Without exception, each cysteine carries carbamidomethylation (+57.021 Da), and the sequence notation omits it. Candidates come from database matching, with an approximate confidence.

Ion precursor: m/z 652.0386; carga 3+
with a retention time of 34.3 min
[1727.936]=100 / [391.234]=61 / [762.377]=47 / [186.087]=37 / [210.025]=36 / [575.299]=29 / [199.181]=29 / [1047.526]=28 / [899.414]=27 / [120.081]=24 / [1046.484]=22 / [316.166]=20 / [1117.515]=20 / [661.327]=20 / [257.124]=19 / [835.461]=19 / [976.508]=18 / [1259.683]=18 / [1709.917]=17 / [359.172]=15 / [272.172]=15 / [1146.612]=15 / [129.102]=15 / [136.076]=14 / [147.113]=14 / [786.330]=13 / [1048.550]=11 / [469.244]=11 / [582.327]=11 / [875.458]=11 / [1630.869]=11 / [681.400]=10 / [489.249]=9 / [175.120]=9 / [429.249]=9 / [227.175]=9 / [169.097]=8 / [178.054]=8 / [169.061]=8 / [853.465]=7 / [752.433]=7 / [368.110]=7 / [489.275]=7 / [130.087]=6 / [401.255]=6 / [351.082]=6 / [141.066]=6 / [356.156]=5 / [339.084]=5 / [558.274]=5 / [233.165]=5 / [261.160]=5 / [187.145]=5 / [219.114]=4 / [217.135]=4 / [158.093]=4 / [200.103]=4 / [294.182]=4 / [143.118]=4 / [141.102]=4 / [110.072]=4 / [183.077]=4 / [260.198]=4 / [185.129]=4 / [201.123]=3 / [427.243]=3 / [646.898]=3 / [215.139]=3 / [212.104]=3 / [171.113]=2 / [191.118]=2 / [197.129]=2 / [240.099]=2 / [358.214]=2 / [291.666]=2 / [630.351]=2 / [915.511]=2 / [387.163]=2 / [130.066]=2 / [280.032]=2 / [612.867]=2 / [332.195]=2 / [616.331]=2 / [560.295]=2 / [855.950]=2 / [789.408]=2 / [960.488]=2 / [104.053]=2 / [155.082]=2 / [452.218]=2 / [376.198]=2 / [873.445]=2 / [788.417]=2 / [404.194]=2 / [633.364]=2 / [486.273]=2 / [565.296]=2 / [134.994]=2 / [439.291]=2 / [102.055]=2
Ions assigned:
mz,ion
175.120,y1
489.275,y4
661.327,y6
762.377,y7
875.458,y8
976.508,y9
1047.526,y10
1146.612,y11
1259.683,y12
630.351,y12++
1630.869,y16
1727.936,y17
227.175,b2
582.327,b6
158.093,y1-NH3
1709.917,y17-H2O
855.950,y17-NH3++
565.296,b6-NH3
199.181,a2
356.156,internal-PGSN
469.244,internal-PGSNI
102.055,imm(E)
Call: LLPGSNILVATITGDEGKR (prob. 99%)
Monoisotopic mass: 1953.0895 Da; Mass error: +2.3 ppm; Explained intensity: 37%; Bond coverage: 12 of 18; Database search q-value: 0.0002; Source protein: Amine oxidase, flavincontaining superfamily protein (ACA1_122700, L8GEM6); Neutral mass: 1953.094 Da; Order not fixed by the main ion series: G4-N6, G14-D15, E16-K18

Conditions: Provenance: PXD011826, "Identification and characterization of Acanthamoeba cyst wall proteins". Organism of origin: Acanthamoeba castellanii str. Neff. The sample: strain: Neff; material: purified mature cyst walls. Enzymatic digestion was performed using trypsin.